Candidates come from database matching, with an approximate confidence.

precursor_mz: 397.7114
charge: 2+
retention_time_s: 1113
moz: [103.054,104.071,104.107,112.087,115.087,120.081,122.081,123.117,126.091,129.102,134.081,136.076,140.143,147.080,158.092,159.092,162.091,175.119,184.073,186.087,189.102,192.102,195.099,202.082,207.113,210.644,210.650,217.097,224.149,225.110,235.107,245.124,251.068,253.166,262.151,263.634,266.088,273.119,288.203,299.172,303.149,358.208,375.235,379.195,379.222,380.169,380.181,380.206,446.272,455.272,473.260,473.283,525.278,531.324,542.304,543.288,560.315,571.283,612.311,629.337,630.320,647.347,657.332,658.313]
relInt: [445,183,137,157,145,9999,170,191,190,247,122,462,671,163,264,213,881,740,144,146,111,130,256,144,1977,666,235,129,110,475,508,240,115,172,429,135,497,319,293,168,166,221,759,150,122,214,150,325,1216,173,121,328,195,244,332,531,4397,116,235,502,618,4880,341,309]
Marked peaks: 112.09 [R-NH3 immonium], 120.08 [F immonium], 158.09 [int NA-CO], 184.07 [int SN-H2O], 186.09 [int NA], 202.08 [int SN], 207.11 [a2+], 217.10 [b2-H2O+], 235.11 [b2+], 245.12 [y2-NH3+], 262.15 [y2+], 273.12 [int SNA], 299.17 [int NAL], 358.21 [y3-NH3+], 375.24 [y3+], 446.27 [y4+], 455.27 [int NALR], 542.30 [y5-H2O+], 543.29 [y5-NH3+], 560.32 [y5+], 629.34 [y6-H2O+], 630.32 [y6-NH3+], 647.35 [y6+]
First choice: FSNALRS
Probability: 99%
Modified residues: none
Elemental formula: C34H55N11O11
Calculated monoisotopic mass: 793.4083 Da
Bond coverage: 5 of 6
From protein: Apolipoprotein B (APOB, A0A8V0XV56)
Protein positions: 1884-1890
Organism: Gallus gallus
Neutral mass: 793.408 Da
Peptide ends: one end was not made by the enzyme
Order not shown by the fragments: R6-S7

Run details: Sample details: material: paint reconstruction (mock-up). enzyme=trypsin. Frag. method: HCD.